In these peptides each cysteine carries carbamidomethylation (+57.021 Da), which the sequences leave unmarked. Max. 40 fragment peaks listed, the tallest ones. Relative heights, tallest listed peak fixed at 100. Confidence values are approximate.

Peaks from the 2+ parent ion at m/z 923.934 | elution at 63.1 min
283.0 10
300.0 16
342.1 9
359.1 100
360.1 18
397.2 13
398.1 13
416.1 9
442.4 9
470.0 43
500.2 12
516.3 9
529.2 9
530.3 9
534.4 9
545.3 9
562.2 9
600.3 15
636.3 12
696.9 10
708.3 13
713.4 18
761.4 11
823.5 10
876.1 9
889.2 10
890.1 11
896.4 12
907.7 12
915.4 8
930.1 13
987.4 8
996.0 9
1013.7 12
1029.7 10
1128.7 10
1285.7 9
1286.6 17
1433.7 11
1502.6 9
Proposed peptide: NGQDFGTDSPLDAGIPSR
Posterior probability: 0.90
Mods: none
Formula: C77H119N23O30
Matched intensity: 41%
Cleavages seen: 5 of 17
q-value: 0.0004
Neutral mass: 1845.853 Da
Order not shown by the fragments: N1-Q3, D4-F5, G6-D12, G14-I15, P16-R18
Ion assignments:
283.0 b3-NH3
300.0 b3
342.1 y3-NH3
359.1 y3
360.1 y3 isotope
397.2 b4-H2O
398.1 b4-NH3
529.2 y5
545.3 b5-NH3
562.2 b5
600.3 y6
1285.7 y13

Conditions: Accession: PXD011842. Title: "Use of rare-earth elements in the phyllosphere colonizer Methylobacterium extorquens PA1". The sample comes from Methylorubrum extorquens PA1. Recorded for this sample: strain: PA1; material: bacterial cells; setting: in planta (Arabidopsis thaliana phyllosphere). Proteolysis was carried out with trypsin. Instrument = Orbitrap Fusion; fragmentation = HCD. Fragment m/z values are accurate only to about 0.5.